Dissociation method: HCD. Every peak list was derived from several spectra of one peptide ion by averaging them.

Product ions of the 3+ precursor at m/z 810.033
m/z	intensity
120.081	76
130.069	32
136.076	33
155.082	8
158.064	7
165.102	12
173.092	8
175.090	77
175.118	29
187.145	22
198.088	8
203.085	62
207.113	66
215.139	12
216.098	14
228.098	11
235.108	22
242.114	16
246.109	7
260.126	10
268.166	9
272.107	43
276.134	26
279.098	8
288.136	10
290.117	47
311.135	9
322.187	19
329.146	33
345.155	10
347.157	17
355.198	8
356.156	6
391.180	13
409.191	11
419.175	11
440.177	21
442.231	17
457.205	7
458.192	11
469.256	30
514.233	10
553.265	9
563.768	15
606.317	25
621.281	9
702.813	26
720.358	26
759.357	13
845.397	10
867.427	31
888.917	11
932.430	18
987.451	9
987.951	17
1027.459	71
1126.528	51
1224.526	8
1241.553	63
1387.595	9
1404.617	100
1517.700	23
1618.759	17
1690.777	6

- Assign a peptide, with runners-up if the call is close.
  MASFQSSATIYDVC(+57.02)FNHFFR
Match confidence: 99%

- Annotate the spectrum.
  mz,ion
1404.62,y10
175.09,a2
120.08,immonium F
1027.46,y7
207.11,internal-SF-CO
1241.55,y9
203.09,b2
1126.53,y8
290.12,b3
272.11,b3-H2O
136.08,immonium Y
867.43,y6
469.26,y3
175.12,y1
276.13,internal-FQ
702.81,y10++
720.36,y5
606.32,y4
1517.70,y11
235.11,internal-SF
187.15,internal-TI-CO
322.19,y2
932.43,y15++
347.16,internal-SSAT
987.95,y16-NH3++
1618.76,y12
242.11,internal-SAT-H2O
563.77,y8++
216.10,internal-QS
759.36,y11++
215.14,internal-TI
419.18,b4-H2O
228.10,internal-SSA-H2O
888.92,y14++
514.23,y7++
845.40,y13++
260.13,internal-SAT
987.45,y16-H2O++
621.28,y9++
1387.60,y10-NH3
198.09,internal-QS-H2O
1224.53,y9-NH3
155.08,internal-AT-H2O
279.10,internal-YD
173.09,internal-AT
246.11,internal-SSA

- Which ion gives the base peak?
  Peak at m/z 1404.617, assigned y10: the last 10 residues (YDVCFNHFFR), charge 1+.

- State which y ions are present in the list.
  y1, y2, y3, y4, y5, y6, y7, y8, y9, y10, y11, y12, y13, y14 and y15.